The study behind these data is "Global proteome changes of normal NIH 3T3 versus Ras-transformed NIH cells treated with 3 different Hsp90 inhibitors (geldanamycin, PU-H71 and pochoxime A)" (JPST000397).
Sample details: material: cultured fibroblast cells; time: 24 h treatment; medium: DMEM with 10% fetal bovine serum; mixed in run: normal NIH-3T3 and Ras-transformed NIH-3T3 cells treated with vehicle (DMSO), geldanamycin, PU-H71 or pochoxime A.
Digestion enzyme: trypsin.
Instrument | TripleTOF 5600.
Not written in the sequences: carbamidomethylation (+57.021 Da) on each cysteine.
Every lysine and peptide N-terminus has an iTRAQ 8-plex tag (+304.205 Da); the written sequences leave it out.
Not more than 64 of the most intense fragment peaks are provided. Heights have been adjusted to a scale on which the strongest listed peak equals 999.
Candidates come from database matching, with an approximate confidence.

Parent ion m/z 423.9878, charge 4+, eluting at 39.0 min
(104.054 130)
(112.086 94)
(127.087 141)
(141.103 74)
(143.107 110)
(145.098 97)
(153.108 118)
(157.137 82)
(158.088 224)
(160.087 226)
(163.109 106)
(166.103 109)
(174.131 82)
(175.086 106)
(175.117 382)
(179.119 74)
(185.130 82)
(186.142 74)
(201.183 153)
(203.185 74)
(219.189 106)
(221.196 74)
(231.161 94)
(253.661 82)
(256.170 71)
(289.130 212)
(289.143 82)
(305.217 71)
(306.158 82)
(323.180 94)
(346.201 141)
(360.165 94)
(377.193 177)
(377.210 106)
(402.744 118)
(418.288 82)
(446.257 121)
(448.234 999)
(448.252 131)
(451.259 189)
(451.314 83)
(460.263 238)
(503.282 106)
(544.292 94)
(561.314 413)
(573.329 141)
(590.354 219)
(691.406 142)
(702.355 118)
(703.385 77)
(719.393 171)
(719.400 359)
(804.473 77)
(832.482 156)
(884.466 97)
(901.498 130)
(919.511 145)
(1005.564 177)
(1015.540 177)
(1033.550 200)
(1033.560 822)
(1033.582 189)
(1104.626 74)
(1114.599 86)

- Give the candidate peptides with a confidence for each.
  REELSNVLAAMR
Match probability: 99%
Runners-up: none

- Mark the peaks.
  [(104.054, "immonium M"), (112.086, "immonium R-NH3"), (175.117, "y1"), (185.130, "int. LA"), (231.161, "b1++"), (289.130, "y2-NH3"), (306.158, "y2"), (360.165, "y3-NH3"), (377.193, "y3"), (448.234, "y4"), (451.259, "b5-H2O++"), (460.263, "b5++"), (544.292, "y5-NH3"), (561.314, "y5"), (573.329, "b2-NH3"), (590.354, "b2"), (691.406, "a3"), (719.400, "b3"), (832.482, "b4"), (901.498, "b5-H2O"), (919.511, "b5"), (1005.564, "a6"), (1015.540, "b6-H2O"), (1033.560, "b6"), (1114.599, "b7-H2O")]

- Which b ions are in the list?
  b1, b2, b3, b4, b5 and b6.